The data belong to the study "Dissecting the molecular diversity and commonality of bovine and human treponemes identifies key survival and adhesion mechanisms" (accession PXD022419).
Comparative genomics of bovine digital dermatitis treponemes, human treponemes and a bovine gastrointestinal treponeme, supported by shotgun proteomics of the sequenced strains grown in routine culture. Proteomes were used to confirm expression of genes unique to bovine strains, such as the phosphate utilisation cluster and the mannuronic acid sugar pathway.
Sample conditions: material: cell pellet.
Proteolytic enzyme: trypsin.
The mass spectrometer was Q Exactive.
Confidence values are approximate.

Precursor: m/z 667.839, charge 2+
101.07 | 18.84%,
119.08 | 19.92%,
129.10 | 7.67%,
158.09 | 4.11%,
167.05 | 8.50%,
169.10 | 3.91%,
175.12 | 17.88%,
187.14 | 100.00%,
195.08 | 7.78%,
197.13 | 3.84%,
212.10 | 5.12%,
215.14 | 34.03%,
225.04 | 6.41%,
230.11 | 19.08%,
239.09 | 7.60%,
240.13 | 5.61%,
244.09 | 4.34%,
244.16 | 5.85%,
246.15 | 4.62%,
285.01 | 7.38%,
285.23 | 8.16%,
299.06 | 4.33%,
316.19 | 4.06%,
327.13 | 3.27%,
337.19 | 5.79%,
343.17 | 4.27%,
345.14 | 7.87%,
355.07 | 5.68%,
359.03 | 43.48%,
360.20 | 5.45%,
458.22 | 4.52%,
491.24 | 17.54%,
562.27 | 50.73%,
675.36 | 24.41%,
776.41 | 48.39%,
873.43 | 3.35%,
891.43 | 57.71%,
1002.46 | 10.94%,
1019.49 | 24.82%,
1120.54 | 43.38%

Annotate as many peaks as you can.
175.12 y1+ +R | 246.15 y2+ +A | 360.20 y3+ +N | 491.24 y4+ +M | 562.27 y5+ +A | 675.36 y6+ +I | 776.41 y7+ +T | 891.43 y8+ +D | 1019.49 y9+ +Q | 1120.54 y10+ +T | 215.14 b2+ +TL | 316.19 b3+ +T | 158.09 y1-NH3+ | 343.17 y3-NH3+ | 1002.46 y9-NH3+ | 197.13 b2-H2O+ | 187.14 a2+ | 212.10 internal TQ-H2O | 230.11 internal TQ | 244.09 internal QD | 327.13 internal TQD-H2O | 345.14 internal TQD | 458.22 internal LTQD | 101.07 Imm-Q

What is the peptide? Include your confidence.
TLTQDTIAMNAR (0.99)

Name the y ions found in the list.
y1, y2, y3, y4, y5, y6, y7, y8, y9 and y10.

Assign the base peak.
The peak at m/z 187.14 comes from a2+, that is, the first 2 residues (TL), charge 1+, minus CO.

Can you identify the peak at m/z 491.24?
m/z 491.24, ion y4+, the last 4 residues (MNAR), charge 1+.

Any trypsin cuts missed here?
None present.